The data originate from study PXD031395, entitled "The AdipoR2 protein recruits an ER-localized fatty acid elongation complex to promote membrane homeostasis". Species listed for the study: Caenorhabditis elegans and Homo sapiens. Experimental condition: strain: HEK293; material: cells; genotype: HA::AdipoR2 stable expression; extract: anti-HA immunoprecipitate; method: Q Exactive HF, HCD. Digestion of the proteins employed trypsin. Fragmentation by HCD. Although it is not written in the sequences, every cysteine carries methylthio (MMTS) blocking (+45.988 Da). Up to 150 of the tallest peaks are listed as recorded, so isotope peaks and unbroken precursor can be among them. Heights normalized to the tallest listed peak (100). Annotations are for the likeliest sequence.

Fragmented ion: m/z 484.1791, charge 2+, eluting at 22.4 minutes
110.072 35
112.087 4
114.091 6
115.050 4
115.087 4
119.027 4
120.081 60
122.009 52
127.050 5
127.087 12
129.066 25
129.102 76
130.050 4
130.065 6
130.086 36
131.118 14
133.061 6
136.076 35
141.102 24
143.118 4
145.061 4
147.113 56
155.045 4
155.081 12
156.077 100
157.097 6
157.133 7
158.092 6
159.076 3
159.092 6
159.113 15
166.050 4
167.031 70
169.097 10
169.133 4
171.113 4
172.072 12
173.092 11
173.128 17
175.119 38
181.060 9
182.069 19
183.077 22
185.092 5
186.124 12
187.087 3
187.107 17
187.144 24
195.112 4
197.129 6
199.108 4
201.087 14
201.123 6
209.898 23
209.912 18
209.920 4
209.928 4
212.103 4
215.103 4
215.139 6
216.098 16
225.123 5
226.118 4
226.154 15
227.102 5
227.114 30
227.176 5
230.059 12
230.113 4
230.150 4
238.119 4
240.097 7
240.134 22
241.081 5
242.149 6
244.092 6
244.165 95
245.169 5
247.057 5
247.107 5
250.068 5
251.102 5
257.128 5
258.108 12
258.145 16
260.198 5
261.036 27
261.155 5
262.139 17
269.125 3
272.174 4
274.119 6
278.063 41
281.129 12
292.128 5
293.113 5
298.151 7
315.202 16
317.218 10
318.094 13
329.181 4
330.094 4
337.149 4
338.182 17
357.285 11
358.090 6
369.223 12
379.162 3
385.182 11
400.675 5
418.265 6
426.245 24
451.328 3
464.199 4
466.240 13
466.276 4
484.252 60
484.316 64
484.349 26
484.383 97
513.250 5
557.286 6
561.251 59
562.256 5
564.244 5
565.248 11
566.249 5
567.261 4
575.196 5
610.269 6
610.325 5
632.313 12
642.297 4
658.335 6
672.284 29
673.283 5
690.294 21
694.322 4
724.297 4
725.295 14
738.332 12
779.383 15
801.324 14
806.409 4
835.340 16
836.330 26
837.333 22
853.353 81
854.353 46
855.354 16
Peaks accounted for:
a1 122.009
y1-H2O 129.102
y1-NH3 130.086
y1 147.113
y2-H2O 226.154
y2 244.165
y2 isotope 245.169
a2 250.068
b2-NH3 261.036
b2 278.063
y5(2+) 281.129
y3 315.202
internal PCA 318.094
y7-H2O(2+) 400.675
y4 464.199
y5 561.251
y5 isotope 562.256
y6-H2O 672.284
y6-H2O isotope 673.283
y6 690.294
y7-NH3 801.324
Peptide: CQEPCAPK (confidence 98%)
Modifications: only the fixed ones; Chemical formula: C37H62N10O12S4; Theoretical neutral mass: 966.3432 Da; Precursor mass error: +0.5 ppm; Share of listed intensity explained: 25%; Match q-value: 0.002; Neutral mass: 966.344 Da; Residues the ladder does not order: C1-Q2